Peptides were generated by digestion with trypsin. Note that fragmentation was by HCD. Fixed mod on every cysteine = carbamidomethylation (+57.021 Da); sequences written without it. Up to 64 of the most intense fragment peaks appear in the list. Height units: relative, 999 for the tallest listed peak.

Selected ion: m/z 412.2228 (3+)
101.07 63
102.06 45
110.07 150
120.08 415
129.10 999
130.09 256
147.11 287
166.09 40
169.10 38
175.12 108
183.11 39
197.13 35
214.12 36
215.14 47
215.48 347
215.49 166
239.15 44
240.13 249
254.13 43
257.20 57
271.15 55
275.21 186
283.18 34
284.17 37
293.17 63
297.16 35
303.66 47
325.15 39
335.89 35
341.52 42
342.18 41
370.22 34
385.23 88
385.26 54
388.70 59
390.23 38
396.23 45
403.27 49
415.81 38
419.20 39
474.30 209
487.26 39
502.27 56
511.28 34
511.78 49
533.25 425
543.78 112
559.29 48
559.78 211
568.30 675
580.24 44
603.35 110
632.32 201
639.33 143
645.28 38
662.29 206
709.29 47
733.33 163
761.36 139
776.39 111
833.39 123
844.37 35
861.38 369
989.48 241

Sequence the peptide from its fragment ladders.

The uncharged mass of the precursor at m/z 412.2228 (3+) is 1233.647 Da.

Reading from the C-terminal end, the y series starts at water plus a proton (19.018):
y1 147.11: +128.09 = K
y2 275.21: +128.10 = K
y3 403.27: +128.06 = Q
y4 474.30: +71.03 = A
y5 603.35: +129.05 = E
From the last y ion to the whole peptide (MH+): 631.30 = a gap, not read here

b series (read from the N-terminus; start 1.007, a proton):
b2 214.12: +213.11 = maybe G + R, or N + V; order not shown
b3 370.22: +156.10 = R
b5 632.32: +262.10 = maybe D + F, or M + M; order not shown
b6 761.36: +129.04 = E

Sequence with mass gaps: <213.11>R<262.10>EAQKK.

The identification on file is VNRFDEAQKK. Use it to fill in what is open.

Gap 213.11 -> VN (213.111)
Gap 262.10 -> FD (262.095)
The peptide's calculated mass is 1233.647 Da.

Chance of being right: 99%
Matched peaks: 101.07 (imm(Q)), 102.06 (imm(E)), 120.08 (imm(F)), 129.10 (y1-18), 130.09 (y1-17), 147.11 (y1), 214.12 (b2), 257.20 (y2-18), 275.21 (y2), 293.17 (y5-18^2), 370.22 (b3), 385.26 (y3-18), 403.27 (y3), 419.20 (int RFD), 474.30 (y4), 502.27 (y8-18^2), 511.28 (y8^2), 533.25 (int NRFD), 559.29 (y9-18^2), 559.78 (y9-17^2), 568.30 (y9^2), 603.35 (y5), 632.32 (b5), 761.36 (b6)